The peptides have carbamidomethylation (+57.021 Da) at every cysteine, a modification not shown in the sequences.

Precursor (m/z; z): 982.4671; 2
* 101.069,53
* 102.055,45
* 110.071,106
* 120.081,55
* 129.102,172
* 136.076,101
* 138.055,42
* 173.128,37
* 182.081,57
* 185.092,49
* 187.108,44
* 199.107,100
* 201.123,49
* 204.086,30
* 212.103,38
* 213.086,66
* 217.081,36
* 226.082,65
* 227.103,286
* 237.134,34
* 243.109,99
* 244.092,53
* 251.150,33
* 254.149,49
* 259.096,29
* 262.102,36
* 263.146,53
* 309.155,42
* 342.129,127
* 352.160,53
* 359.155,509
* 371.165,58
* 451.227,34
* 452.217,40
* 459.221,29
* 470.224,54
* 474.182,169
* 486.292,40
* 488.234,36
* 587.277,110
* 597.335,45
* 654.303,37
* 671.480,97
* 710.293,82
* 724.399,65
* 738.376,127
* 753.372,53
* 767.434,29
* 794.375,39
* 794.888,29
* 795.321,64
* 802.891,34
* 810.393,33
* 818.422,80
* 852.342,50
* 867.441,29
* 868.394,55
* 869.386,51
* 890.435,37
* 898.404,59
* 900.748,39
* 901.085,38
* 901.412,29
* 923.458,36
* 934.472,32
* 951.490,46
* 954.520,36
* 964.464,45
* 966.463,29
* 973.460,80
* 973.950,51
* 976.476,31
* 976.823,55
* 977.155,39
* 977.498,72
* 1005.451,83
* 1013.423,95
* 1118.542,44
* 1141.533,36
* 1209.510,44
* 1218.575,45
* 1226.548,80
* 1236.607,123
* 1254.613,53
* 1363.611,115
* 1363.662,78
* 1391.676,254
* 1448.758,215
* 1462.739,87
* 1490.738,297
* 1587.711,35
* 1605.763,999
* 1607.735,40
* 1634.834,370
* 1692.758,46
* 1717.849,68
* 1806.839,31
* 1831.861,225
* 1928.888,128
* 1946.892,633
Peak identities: 262.102 -> y2 +EN; 359.155 -> y3 +P; 474.182 -> y4 +D; 951.490 -> y8; 1226.548 -> y10 +CD; 1363.611 -> y11 +H; 1692.758 -> y14 +SEL; 488.234 -> b5; 738.376 -> b7 +LH; 898.404 -> b8 +C; 1141.533 -> b10 +DK; 1254.613 -> b11 +L; 1391.676 -> b12 +H; 1490.738 -> b13 +V; 1605.763 -> b14 +D; 1831.861 -> b16 +PE; 244.092 -> y2-H2O; 342.129 -> y3-NH3; 1209.510 -> y10-NH3; 1587.711 -> y13-H2O; 254.149 -> b3-H2O; 470.224 -> b5-H2O; 1236.607 -> b11-H2O; 794.375 -> b14-H2O++; 1462.739 -> a13; 973.460 -> parent-H2O++; 973.950 -> parent-NH3++; 173.128 -> internal-SL-CO; 185.092 -> internal-DP-CO; 199.107 -> internal-PE-CO; 201.123 -> internal-SL; 213.086 -> internal-DP; 217.081 -> internal-SE; 227.103 -> internal-PE; 237.134 -> internal-HV; 251.150 -> internal-LH; 352.160 -> internal-HVD; 102.055 -> immonium E; 110.071 -> immonium H
Top hit: ASLSELHCDKLHVDPEN
Reliability: confident, 99%
Modifications: only the fixed ones
Precursor mass error: +4.6 ppm
Bond coverage: 13 of 16
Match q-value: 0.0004
Measured neutral mass: 1962.920 Da
Residues the ladder does not order: A1-L3, S4-E5

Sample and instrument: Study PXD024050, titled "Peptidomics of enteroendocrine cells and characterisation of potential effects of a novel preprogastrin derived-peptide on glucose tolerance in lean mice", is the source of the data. Sample origin: Mus musculus. Data were acquired on peptides that had not been treated with a protease. What were the spectra measured on? Q Exactive.